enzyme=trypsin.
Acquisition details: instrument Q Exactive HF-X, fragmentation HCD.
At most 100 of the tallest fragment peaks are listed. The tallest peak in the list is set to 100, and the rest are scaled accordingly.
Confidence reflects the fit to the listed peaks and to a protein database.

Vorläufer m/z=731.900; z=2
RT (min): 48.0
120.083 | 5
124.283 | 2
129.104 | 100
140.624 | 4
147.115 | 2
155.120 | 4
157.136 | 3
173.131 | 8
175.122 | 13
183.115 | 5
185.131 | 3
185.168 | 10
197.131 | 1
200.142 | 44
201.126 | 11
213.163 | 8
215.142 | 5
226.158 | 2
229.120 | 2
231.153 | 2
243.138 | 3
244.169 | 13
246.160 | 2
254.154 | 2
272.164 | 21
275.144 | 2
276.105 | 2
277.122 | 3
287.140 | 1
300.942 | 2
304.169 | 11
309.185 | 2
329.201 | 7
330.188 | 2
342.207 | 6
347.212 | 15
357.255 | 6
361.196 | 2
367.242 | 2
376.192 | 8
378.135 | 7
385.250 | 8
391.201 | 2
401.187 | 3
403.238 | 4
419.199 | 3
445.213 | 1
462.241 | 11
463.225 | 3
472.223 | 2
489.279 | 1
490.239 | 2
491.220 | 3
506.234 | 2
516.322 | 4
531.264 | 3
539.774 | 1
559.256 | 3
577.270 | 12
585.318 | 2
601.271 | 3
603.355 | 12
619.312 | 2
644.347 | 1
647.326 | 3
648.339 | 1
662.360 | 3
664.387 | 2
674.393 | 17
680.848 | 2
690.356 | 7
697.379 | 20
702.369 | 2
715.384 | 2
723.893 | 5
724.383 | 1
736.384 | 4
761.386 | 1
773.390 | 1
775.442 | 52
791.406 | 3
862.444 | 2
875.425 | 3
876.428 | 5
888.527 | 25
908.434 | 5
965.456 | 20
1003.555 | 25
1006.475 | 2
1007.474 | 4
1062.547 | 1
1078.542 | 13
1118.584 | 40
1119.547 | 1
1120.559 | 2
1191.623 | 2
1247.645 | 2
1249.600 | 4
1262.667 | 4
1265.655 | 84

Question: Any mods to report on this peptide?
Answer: No, there is none to report.

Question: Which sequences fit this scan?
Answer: TVAILGGDGNNYIR
Estimated confidence: 0.99
Also possible: none

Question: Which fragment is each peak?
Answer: 175.122: y1 | 736.384: y6 | 908.434: y8 | 965.456: y9 | 1078.542: y10 | 539.774: y10++ | 1191.623: y11 | 1262.667: y12 | 201.126: b2 | 272.164: b3 | 385.250: b4 | 531.264: y10-NH3++ | 183.115: b2-H2O | 254.154: b3-H2O | 367.242: b4-H2O | 173.131: a2 | 244.169: a3 | 357.255: a4
Probable co-eluting peptide: LVELMNNGMNVAR, charge 2, m/z 730.88; its peaks: 213.163: b2 | 246.160: y2 | 342.207: b3 | 761.386: y7 | 875.425: y8 | 1006.475: y9 | 1119.547: y10